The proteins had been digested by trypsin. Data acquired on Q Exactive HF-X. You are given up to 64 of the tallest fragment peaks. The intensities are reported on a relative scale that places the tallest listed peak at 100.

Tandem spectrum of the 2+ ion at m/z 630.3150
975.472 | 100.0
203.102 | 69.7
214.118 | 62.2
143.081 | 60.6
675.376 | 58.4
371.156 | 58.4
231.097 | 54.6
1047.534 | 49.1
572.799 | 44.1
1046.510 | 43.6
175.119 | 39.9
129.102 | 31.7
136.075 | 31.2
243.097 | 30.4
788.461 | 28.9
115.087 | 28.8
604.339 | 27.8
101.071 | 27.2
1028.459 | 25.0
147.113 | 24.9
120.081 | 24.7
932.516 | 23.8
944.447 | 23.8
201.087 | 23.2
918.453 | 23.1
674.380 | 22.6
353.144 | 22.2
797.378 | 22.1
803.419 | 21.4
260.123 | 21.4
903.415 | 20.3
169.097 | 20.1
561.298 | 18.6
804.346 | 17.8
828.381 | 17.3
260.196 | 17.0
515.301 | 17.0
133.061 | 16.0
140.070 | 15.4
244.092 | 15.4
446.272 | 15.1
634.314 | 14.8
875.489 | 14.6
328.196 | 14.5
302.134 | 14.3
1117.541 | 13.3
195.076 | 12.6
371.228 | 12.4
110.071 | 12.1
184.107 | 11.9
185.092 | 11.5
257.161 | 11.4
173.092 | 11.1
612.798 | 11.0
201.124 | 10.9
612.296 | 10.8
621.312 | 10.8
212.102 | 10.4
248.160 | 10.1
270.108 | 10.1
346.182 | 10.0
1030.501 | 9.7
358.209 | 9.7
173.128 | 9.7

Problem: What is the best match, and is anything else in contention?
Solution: AAAAGDELDTVAR
Confidence: 99%
Competing matches: none

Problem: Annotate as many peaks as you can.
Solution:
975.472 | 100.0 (y9)
203.102 | 69.7 (unassigned)
214.118 | 62.2 (b3)
143.081 | 60.6 (b2)
675.376 | 58.4 (unassigned)
371.156 | 58.4 (unassigned)
231.097 | 54.6 (unassigned)
1047.534 | 49.1 (unassigned)
572.799 | 44.1 (unassigned)
1046.510 | 43.6 (y10)
175.119 | 39.9 (y1)
129.102 | 31.7 (unassigned)
136.075 | 31.2 (unassigned)
243.097 | 30.4 (unassigned)
788.461 | 28.9 (unassigned)
115.087 | 28.8 (a2)
604.339 | 27.8 (unassigned)
101.071 | 27.2 (unassigned)
1028.459 | 25.0 (unassigned)
147.113 | 24.9 (unassigned)
120.081 | 24.7 (unassigned)
932.516 | 23.8 (unassigned)
944.447 | 23.8 (unassigned)
201.087 | 23.2 (unassigned)
918.453 | 23.1 (y8)
674.380 | 22.6 (y6)
353.144 | 22.2 (unassigned)
797.378 | 22.1 (unassigned)
803.419 | 21.4 (y7)
260.123 | 21.4 (unassigned)
903.415 | 20.3 (unassigned)
169.097 | 20.1 (unassigned)
561.298 | 18.6 (y5)
804.346 | 17.8 (unassigned)
828.381 | 17.3 (unassigned)
260.196 | 17.0 (unassigned)
515.301 | 17.0 (unassigned)
133.061 | 16.0 (unassigned)
140.070 | 15.4 (unassigned)
244.092 | 15.4 (int. AGD)
446.272 | 15.1 (y4)
634.314 | 14.8 (unassigned)
875.489 | 14.6 (unassigned)
328.196 | 14.5 (y3-NH3)
302.134 | 14.3 (unassigned)
1117.541 | 13.3 (y11)
195.076 | 12.6 (unassigned)
371.228 | 12.4 (unassigned)
110.071 | 12.1 (unassigned)
184.107 | 11.9 (unassigned)
185.092 | 11.5 (unassigned)
257.161 | 11.4 (unassigned)
173.092 | 11.1 (unassigned)
612.798 | 11.0 (unassigned)
201.124 | 10.9 (unassigned)
612.296 | 10.8 (unassigned)
621.312 | 10.8 (precursor-H2O^2+)
212.102 | 10.4 (unassigned)
248.160 | 10.1 (unassigned)
270.108 | 10.1 (unassigned)
346.182 | 10.0 (unassigned)
1030.501 | 9.7 (unassigned)
358.209 | 9.7 (unassigned)
173.128 | 9.7 (unassigned)

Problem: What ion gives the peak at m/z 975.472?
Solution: Peak at m/z 975.472, assigned y9: the last 9 residues (GDELDTVAR), charge 1+.